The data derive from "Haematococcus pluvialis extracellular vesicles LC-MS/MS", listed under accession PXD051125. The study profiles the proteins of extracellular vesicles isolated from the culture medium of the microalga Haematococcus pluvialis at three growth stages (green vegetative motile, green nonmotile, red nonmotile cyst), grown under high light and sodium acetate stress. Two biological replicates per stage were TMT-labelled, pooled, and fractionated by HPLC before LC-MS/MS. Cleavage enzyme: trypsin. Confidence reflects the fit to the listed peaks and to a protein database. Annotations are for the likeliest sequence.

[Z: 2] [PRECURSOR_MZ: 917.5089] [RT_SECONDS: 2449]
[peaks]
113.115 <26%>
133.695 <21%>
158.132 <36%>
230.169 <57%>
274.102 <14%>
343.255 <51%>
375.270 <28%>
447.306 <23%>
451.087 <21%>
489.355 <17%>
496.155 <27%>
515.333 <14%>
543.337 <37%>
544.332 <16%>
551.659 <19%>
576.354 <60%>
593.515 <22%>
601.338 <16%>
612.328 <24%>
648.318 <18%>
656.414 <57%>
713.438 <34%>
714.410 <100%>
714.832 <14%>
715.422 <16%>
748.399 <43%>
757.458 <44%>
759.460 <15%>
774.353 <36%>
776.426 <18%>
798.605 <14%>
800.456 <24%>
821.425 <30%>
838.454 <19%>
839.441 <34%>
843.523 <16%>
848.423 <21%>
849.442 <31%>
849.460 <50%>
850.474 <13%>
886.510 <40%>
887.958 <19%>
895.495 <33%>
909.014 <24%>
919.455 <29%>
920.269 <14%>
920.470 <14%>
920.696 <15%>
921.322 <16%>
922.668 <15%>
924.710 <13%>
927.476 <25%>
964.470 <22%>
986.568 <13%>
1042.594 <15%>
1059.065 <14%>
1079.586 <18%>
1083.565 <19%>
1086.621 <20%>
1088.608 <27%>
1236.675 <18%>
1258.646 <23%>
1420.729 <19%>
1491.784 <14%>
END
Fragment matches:
- 230.17: tag ion
- 274.10: int(TGD)
- 343.26: b1
- 447.31: y2
- 515.33: a3
- 543.34: b3
- 576.35: y3
- 656.41: b4
- 748.40: y5
- 757.46: b5
- 849.46: y6
- 886.51: b6
- 909.01: parent-NH3++
- 1086.62: b8
- 1420.73: y11
- 1491.78: y12
Candidate sequences:
1. [TMT6plex]-LAELTEVTGDEAK[TMT6plex] 0.99
Modified residues: a TMT 6/10/11-plex tag on the N-terminus and a TMT 6/10/11-plex tag on K13
Molecular formula: C74[13C]8H138N16[15N]2O28
Mass error: -5.7 ppm
Precursor neutral mass: 1833.003 Da